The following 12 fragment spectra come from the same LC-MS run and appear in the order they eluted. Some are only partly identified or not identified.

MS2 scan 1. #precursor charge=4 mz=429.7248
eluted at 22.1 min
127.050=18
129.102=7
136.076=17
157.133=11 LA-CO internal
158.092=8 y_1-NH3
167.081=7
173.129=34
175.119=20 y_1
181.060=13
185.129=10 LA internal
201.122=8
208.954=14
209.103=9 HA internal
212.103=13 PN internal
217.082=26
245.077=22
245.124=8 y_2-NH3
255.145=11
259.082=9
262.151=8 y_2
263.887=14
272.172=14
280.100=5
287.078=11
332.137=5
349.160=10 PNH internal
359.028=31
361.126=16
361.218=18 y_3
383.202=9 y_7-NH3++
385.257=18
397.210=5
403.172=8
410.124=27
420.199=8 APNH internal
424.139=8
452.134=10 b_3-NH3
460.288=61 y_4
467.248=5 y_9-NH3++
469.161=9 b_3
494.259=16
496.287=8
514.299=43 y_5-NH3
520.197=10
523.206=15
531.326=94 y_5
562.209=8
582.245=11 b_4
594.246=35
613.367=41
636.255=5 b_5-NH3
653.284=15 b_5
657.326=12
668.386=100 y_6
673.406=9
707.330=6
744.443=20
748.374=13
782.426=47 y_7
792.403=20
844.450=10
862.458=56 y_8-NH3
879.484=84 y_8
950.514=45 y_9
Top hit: [Carbamidomethyl]-NC[Carbamidomethyl]HLAIAPNHAVVSR
Confidence: tentative, 60%
Other candidates: NC[Carbamidomethyl]H[Carbamidomethyl]LAIAPNHAVVSR - doubtful, 15%

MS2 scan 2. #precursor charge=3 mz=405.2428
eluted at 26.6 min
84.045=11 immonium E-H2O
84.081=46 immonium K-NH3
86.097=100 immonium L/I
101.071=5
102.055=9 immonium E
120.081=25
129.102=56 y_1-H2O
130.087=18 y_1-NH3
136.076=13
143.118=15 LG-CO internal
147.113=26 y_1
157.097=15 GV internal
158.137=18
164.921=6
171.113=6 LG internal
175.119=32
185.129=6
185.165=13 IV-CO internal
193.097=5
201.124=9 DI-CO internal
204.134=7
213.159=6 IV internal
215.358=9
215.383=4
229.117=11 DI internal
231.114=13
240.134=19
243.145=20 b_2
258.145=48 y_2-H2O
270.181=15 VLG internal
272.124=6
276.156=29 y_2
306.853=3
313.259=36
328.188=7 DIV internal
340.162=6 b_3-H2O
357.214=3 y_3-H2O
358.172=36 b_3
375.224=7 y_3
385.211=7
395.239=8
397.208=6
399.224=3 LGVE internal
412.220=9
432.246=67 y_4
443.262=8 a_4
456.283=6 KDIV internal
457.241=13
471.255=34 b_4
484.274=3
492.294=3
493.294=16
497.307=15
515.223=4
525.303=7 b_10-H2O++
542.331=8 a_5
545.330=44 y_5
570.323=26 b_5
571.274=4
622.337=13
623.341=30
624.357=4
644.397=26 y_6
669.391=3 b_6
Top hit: [Carbamidomethyl]-GKDIVVLGVEK
Confidence: leaning, 70%

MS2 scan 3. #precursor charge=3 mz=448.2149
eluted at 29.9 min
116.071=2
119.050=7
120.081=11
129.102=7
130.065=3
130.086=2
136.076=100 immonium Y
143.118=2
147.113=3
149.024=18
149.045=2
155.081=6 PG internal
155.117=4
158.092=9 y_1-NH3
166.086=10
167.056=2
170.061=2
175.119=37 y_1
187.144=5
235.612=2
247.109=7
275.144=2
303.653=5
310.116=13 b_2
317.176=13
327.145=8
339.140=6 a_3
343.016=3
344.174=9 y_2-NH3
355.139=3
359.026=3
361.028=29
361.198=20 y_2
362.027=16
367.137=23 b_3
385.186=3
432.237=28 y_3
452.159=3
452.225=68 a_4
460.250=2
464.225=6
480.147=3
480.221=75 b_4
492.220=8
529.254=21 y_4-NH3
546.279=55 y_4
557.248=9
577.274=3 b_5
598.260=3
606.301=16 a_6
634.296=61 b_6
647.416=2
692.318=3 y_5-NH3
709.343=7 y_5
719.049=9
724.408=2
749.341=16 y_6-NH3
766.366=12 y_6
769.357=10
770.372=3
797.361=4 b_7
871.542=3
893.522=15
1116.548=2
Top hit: [Carbamidomethyl]-DHGLPGYNAWR
Confidence: leaning, 70%
Other candidates: DH[Carbamidomethyl]GLPGYNAWR - doubtful, 5%

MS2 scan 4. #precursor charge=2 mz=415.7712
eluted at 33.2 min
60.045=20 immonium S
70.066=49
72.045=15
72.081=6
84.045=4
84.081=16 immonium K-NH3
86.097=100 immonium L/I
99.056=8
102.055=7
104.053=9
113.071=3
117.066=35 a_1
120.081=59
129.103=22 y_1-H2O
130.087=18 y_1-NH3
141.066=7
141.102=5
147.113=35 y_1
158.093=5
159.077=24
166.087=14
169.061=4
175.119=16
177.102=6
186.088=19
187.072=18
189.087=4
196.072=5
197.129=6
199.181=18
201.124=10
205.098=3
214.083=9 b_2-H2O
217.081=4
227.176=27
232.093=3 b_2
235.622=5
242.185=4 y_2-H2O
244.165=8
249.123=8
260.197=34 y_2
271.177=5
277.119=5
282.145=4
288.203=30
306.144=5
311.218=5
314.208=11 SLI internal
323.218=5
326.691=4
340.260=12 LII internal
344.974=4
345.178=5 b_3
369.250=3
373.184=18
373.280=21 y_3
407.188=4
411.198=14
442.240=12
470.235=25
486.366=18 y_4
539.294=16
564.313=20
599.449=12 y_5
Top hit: [Carbamidomethyl]-SSLIILK
Confidence: leaning, 70%

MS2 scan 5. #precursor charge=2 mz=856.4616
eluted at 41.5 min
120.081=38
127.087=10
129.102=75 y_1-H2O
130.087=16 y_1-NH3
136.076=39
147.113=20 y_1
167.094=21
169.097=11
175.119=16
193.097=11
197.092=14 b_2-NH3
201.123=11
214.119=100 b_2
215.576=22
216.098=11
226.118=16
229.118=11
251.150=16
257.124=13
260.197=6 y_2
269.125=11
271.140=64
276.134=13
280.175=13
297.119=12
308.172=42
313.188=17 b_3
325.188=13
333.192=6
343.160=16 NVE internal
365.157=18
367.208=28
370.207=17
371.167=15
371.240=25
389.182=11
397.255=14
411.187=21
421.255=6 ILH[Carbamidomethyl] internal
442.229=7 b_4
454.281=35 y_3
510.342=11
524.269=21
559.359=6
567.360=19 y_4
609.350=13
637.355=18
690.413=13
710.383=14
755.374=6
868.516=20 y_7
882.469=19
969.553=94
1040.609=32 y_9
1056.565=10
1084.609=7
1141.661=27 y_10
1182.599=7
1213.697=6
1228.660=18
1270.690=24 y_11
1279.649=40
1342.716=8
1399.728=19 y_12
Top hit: VNVEETATSTILH[Carbamidomethyl]IK
Confidence: leaning, 65%

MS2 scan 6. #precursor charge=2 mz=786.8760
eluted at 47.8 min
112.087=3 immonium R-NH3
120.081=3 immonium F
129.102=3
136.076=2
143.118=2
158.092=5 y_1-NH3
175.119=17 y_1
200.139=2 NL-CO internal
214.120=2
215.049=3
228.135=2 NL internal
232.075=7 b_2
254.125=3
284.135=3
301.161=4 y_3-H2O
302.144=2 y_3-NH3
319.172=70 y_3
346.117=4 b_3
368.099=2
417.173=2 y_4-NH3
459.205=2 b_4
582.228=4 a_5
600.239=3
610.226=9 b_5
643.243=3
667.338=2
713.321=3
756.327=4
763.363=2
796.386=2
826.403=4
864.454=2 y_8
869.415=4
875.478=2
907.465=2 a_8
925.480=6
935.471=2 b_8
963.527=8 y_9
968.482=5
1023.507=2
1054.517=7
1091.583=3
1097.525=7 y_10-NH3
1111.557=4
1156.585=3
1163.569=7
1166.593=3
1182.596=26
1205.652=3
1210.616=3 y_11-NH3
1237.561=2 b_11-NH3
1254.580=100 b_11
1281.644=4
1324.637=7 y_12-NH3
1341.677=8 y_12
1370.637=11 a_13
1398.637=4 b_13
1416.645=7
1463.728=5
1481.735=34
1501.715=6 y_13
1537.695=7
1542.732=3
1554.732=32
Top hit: AC[Carbamidomethyl]NLEVILGFDGSR + a sodium ion in place of a proton (+21.982 Da) (site open)
Confidence: fairly confident, 90%
Protein: Collagen alpha-3(VI) chain (Col6a3, E9PWQ3)

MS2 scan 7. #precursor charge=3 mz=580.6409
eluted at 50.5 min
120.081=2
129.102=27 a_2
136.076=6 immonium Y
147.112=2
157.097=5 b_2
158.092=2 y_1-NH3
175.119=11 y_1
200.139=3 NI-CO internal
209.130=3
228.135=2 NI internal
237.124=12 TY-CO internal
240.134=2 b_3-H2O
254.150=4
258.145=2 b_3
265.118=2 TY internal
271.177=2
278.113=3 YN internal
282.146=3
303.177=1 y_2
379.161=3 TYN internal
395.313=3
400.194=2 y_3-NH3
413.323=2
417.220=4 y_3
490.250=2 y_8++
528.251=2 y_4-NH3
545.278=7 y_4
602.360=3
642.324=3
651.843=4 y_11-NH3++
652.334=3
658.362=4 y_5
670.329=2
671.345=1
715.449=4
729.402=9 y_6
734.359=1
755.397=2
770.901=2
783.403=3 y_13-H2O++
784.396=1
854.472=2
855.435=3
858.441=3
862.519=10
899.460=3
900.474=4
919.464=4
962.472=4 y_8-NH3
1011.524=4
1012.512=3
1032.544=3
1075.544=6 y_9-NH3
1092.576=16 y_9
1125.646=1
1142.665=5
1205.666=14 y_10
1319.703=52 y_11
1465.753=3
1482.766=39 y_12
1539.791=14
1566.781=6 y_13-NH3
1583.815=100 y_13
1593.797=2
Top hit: GVTYNIIVEALQNQR + a sodium ion in place of a proton (+21.982 Da) (site open)
Confidence: fairly confident, 90%
Protein: Fibronectin (Fn1, P11276)

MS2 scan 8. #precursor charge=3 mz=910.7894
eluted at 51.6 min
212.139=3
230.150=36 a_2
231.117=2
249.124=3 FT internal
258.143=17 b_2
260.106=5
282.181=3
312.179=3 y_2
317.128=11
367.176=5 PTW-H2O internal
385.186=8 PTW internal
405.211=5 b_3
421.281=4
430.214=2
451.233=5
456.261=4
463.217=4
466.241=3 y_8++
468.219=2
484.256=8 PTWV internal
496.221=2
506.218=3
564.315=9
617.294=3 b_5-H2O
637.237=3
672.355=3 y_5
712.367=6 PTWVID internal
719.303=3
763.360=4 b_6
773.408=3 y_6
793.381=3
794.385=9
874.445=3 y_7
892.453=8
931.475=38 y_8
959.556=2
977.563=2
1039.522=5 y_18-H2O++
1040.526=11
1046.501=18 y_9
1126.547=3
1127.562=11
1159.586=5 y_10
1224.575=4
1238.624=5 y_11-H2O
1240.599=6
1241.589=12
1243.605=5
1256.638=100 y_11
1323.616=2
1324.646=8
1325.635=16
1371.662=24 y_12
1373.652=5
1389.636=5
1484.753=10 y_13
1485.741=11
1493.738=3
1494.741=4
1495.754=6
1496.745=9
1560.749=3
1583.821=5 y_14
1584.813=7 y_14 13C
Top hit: [Carbamidomethyl]-TVFTEQPTWVIDPIDGTTNFVHR
Confidence: leaning, 70%

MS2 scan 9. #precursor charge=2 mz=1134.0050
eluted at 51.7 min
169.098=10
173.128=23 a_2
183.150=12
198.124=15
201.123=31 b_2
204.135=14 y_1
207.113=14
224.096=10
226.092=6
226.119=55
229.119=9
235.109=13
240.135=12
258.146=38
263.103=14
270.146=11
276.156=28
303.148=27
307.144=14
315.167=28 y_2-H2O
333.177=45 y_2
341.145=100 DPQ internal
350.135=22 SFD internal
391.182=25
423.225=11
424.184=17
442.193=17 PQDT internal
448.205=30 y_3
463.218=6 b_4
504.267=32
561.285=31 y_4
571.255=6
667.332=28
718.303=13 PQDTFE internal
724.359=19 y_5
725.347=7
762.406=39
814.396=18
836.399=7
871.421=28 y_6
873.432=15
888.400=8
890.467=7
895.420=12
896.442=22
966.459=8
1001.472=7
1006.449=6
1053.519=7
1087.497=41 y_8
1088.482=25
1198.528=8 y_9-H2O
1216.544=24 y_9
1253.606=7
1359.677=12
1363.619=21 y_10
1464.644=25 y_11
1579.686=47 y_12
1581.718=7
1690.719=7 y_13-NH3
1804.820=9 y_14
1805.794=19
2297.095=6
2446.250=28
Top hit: ISFDPQDTFESEFYLDEK[Carbamidomethyl]
Confidence: doubtful, 35%
Other candidates: ISFDPQDTFESEFYLDE[Carbamidomethyl]K - doubtful, 20%; ISFDPQDTFESE[Carbamidomethyl]FYLDEK - doubtful, 15%; ISFDPQDTFESEFYLD[Carbamidomethyl]EK - doubtful, 5%

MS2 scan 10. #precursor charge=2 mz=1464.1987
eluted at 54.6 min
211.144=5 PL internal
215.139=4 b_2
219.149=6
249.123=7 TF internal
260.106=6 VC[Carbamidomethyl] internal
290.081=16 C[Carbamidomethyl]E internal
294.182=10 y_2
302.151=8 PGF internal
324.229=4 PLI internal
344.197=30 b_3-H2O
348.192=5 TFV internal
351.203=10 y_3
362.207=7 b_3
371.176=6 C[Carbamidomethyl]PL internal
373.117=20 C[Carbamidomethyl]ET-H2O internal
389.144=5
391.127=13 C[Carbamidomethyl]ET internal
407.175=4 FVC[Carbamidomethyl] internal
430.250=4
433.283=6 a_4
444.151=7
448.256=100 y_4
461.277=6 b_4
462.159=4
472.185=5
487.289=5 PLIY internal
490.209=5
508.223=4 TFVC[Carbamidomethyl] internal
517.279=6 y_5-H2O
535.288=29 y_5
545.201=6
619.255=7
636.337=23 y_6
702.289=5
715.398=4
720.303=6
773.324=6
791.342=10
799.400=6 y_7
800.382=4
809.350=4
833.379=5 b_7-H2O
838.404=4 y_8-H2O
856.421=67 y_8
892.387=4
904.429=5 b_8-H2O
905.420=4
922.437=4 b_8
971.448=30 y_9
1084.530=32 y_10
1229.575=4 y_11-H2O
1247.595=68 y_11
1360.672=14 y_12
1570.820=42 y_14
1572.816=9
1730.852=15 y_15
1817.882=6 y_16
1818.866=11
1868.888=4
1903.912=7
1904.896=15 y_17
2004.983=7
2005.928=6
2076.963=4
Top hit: ITFVC[Carbamidomethyl]ETATSSC[Carbamidomethyl]PLIYLDGYTSPGFK
Confidence: confident, 99%
Precursor mass error: +2.0 ppm; Protein: Collagen alpha-1(XII) chain (Col12a1, Q60847)

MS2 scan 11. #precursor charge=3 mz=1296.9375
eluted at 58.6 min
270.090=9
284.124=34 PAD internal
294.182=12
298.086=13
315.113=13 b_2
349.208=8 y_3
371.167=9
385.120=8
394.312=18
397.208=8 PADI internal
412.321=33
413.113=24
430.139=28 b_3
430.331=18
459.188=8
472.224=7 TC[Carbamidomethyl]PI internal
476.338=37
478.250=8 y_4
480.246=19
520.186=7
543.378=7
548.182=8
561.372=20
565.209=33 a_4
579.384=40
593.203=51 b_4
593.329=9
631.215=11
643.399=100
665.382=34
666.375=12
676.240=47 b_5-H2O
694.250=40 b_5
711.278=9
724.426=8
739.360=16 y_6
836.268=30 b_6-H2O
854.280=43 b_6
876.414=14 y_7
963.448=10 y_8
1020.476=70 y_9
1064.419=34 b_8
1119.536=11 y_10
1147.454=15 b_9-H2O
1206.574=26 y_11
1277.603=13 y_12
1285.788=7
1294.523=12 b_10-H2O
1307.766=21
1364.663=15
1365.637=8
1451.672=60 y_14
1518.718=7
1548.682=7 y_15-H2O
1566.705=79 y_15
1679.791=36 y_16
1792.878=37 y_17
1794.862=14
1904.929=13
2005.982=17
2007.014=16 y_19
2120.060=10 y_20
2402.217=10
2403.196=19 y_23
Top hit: [Carbamidomethyl]-C[Carbamidomethyl]PDYTC[Carbamidomethyl]PITFSSPADITILLDSSASVGSHNFETTK
Confidence: leaning, 75%

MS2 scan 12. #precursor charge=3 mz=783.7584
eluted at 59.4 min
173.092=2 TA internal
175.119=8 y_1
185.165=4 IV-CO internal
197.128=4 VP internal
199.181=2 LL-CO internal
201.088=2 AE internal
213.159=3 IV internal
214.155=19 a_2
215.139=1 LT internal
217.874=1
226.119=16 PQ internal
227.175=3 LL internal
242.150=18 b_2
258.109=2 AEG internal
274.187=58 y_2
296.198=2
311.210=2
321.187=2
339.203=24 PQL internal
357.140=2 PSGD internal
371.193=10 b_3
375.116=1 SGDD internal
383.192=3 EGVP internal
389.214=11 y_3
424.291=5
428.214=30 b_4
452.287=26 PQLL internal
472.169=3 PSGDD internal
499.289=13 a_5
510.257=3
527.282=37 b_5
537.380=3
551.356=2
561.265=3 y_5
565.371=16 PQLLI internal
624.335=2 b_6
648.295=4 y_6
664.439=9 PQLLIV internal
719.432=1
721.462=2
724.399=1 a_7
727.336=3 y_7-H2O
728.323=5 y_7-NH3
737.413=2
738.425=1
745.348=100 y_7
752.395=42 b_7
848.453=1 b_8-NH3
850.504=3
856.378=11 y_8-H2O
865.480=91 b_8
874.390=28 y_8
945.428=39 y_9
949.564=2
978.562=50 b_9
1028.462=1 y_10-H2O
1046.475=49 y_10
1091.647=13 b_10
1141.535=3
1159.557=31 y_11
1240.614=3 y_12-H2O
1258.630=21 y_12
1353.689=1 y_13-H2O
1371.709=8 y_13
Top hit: [Carbamidomethyl]-IAEGVPQLLIVLTAEPSGDDVR
Confidence: leaning, 75%

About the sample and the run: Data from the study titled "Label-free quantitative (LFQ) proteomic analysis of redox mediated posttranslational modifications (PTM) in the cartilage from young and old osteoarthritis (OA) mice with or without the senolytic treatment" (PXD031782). The sample is from Mus musculus. The study asks whether intra-articular senolytic treatment (UBX0101, a p53/MDM2 interaction inhibitor) changes oxidative post-translational modifications (advanced glycation and lipoxidation end products) and protein abundance in knee joint cartilage of young and aged mice with surgically induced osteoarthritis. Young (10 week) and aged (19 month) male mice received anterior cruciate ligament transection and then vehicle or UBX0101 injections, and cartilage proteins were analysed by label-free proteomics. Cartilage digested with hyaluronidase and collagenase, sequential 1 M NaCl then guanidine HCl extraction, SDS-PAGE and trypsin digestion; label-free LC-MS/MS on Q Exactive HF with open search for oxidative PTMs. For digestion, trypsin was used. The experiment used Q Exactive HF as its mass spectrometer.